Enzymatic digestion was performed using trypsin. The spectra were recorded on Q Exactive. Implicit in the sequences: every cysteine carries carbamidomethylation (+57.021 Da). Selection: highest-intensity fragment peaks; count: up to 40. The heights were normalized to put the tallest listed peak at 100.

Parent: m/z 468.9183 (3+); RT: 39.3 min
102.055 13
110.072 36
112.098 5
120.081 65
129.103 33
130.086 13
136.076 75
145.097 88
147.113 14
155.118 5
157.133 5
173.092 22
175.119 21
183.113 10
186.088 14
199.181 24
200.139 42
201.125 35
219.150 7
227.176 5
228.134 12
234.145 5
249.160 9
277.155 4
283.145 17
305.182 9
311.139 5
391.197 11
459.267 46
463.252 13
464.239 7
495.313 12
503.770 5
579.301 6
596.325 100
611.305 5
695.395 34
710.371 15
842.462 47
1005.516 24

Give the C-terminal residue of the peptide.
Arginine (R)

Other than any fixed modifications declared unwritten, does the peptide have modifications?
None.

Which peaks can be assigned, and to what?
175.119  y(1)
459.267  y(4)
596.325  y(5)
695.395  y(6)
842.462  y(7)
173.092  b(2)
579.301  y(5)-NH3
145.097  a(2)
186.088  int AN
200.139  int NL-CO
228.134  int NL
249.160  int LY-CO
277.155  int LY
283.145  int YF-CO
311.139  int YF
391.197  int NLY
110.072  immonium H
120.081  immonium F
136.076  immonium Y

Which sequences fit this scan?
{"TANLYFVHGNIR": "high, 99%"}

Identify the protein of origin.
Uncharacterized AAA domain-containing protein ycf46 (TPE_2130, S6A8X8, Treponema pedis), residues 32 to 43.

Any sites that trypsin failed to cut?
No, none.

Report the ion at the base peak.
m/z 596.325 is assigned as y(5), that is, the last 5 residues (HGNIR), charge 1+.

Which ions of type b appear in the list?
b2.